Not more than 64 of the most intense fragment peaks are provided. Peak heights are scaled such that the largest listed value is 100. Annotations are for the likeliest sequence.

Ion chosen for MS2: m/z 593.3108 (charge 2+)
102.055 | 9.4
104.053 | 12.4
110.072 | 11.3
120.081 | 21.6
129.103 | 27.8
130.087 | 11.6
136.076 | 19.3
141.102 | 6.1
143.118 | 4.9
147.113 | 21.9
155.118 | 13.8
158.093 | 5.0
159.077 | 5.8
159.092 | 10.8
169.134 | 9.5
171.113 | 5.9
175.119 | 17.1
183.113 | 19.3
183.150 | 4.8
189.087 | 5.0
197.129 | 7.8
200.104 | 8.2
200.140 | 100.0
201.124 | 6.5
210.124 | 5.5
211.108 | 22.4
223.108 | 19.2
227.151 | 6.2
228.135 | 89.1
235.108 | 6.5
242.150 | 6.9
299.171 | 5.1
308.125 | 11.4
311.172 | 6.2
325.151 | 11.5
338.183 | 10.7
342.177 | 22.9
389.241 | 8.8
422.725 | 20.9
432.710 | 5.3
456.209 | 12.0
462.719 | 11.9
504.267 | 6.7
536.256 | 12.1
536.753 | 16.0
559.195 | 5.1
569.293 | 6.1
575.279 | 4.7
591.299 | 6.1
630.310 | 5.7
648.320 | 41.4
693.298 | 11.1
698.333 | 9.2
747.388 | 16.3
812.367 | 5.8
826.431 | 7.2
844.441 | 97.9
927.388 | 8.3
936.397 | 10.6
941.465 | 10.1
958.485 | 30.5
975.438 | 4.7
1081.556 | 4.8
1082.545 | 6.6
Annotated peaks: y(1) (147.113), y(3) (389.241), y(4) (504.267), y(5) (591.299), y(6) (648.320), y(7) (747.388), y(8) (844.441), y(8)++ (422.725), y(9) (958.485), b(2) (228.135), b(3) (342.177), y(1)-H2O (129.103), y(1)-NH3 (130.087), y(6)-H2O (630.310), y(8)-H2O (826.431), y(9)-NH3 (941.465), b(2)-H2O (210.124), b(2)-NH3 (211.108), b(3)-NH3 (325.151), a(2) (200.140), internal PV-CO (169.134), internal PV (197.129), internal NPV (311.172), internal PVGSD (456.209), internal PVGSDL (569.293), imm(E) (102.055)
ID: NLNPVGSDLEK
Confidence: secure
Calculated monoisotopic mass: 1184.6037 Da
Error: +2.8 ppm
Bonds covered: 8 of 10
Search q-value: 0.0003
Protein: Myosin-2 essential light chain-like (LOC116306524, A0A6P8J4P7)
Residues: 40-50
Precursor neutral mass: 1184.607 Da
Specificity: one end was not made by the enzyme

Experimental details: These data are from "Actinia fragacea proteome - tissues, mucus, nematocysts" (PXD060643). This sample is of Actinia fragacea origin. Cleaved with trypsin. Acquisition: HCD on Q Exactive HF.